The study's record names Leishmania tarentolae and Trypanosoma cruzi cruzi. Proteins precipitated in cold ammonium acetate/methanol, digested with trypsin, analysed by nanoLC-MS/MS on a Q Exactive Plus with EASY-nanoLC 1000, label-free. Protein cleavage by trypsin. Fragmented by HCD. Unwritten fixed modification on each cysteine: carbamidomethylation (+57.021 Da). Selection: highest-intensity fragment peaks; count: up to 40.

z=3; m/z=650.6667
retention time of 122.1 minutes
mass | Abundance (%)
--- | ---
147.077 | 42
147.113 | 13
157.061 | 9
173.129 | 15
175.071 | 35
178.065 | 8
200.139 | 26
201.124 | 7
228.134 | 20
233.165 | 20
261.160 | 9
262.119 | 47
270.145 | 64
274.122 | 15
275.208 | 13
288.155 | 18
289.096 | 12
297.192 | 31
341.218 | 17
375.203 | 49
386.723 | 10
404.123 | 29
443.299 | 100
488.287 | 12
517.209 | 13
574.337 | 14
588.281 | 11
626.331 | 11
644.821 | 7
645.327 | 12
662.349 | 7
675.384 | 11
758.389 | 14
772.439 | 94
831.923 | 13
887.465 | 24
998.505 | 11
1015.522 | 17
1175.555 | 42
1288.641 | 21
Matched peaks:
y1 +K 147.113
y2 +K 275.208
y4 +PA 443.299
y5 +M 574.337
y6 +T 675.384
y7 +P 772.439
y7++ 386.723
y8 +D 887.465
y9 +Q 1015.522
y10 +C 1175.555
y10++ 588.281
y11 +L 1288.641
y11++ 644.821
y13++ +NL 758.389
y14++ +F 831.923
b2 +SS 175.071
b3 +L 288.155
b6 +FNL 662.349
y9-NH3 998.505
b2-H2O 157.061
b3-H2O 270.145
b6-NH3 645.327
a2 147.077
int SL-CO 173.129
int AK 200.139
int SL 201.124
int NL 228.134
int LF-CO 233.165
int LF 261.160
int FN 262.119
int LC 274.122
int CQ 289.096
int PAK 297.192
int NLL 341.218
int LFN 375.203
int CQD 404.123
int LFNL 488.287
int LCQD 517.209
int PTMPAK 626.331
Suggested sequence: SSLFNLLCQDPTMPAKK (99%)
Mods: only the fixed ones
Molecular formula: C85H140N22O26S2
Error: +1.6 ppm
Matched intensity: 99%
Backbone bonds with an ion: 13 of 16
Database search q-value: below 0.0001
Measured neutral mass: 1948.978 Da